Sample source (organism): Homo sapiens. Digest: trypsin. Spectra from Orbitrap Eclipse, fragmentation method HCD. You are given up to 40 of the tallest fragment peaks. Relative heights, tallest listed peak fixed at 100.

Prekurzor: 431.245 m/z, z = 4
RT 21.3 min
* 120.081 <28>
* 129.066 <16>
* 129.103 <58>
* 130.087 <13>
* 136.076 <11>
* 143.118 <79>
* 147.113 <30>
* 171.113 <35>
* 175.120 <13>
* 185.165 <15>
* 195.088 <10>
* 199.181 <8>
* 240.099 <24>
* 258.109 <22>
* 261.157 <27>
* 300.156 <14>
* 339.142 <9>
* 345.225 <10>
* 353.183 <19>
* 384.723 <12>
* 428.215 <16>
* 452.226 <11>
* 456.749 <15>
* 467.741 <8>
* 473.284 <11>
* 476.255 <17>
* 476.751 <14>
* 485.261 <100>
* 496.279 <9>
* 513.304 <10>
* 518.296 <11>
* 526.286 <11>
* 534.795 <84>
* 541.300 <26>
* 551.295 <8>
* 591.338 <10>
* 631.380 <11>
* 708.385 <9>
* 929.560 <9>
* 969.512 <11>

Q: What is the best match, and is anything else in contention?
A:
- GLEQLLVGGSHLKENK, 0.99

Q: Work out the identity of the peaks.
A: y1 = 147.113 | y2 = 261.157 | y4 = 518.296 | y5 = 631.380 | y6^2 = 384.723 | y8^2 = 456.749 | y9 = 969.512 | y9^2 = 485.261 | y10^2 = 534.795 | y11^2 = 591.338 | b2 = 171.113 | b3 = 300.156 | b4 = 428.215 | b5 = 541.300 | y1-H2O = 129.103 | y1-NH3 = 130.087 | y9-H2O^2 = 476.255 | y9-NH3^2 = 476.751 | y10-NH3^2 = 526.286 | a2 = 143.118 | a5 = 513.304 | internal EQ-H2O = 240.099 | internal EQ = 258.109 | internal GGSH = 339.142